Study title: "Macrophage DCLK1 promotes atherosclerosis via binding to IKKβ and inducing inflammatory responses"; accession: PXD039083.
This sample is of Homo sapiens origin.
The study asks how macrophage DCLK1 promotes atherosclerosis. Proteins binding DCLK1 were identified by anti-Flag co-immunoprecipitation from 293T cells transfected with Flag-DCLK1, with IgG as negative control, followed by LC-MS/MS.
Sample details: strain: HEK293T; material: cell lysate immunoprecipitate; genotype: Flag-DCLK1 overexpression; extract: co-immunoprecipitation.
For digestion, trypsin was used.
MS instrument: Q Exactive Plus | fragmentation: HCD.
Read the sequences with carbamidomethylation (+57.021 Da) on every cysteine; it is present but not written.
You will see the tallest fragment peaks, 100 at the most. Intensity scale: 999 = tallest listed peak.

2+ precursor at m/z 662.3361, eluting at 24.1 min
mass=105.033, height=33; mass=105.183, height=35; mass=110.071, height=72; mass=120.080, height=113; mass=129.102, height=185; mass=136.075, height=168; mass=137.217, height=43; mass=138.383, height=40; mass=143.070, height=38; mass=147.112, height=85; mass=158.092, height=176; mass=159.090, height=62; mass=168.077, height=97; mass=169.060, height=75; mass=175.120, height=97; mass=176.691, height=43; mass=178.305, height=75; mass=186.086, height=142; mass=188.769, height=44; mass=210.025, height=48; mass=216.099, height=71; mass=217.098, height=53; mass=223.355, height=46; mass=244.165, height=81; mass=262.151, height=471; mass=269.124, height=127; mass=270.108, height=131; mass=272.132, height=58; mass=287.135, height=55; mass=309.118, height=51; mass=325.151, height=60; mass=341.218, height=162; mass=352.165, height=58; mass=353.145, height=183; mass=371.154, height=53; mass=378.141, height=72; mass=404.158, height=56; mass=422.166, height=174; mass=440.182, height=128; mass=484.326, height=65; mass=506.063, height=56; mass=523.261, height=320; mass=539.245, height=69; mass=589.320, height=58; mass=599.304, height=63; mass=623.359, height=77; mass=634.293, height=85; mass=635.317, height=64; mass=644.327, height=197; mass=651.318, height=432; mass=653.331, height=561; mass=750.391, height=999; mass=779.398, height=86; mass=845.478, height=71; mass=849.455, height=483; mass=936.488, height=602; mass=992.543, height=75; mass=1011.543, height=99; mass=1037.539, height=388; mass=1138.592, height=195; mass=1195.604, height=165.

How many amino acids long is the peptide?
Its length is 12 residues.

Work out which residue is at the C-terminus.
It is arginine (R).

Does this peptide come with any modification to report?
Modifications to report: none.

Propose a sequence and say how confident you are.
1) QGTTSVVQSFNR (confident, 99%)

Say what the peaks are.
175.120 → y1
523.261 → y4
651.318 → y5
750.391 → y6
849.455 → y7
936.488 → y8
1037.539 → y9
1138.592 → y10
1195.604 → y11
186.086 → b2
287.135 → b3
272.132 → y2-NH3
634.293 → y5-NH3
168.077 → b2-H2O
169.060 → b2-NH3
269.124 → b3-H2O
270.108 → b3-NH3
371.154 → b4-NH3
158.092 → a2
653.331 → parent-H2O++
216.099 → QS internal
120.080 → imm(F)

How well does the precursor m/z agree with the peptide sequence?
The m/z should be 662.3362 in theory, so the error is -0.2 ppm.

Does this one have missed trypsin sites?
No missed sites.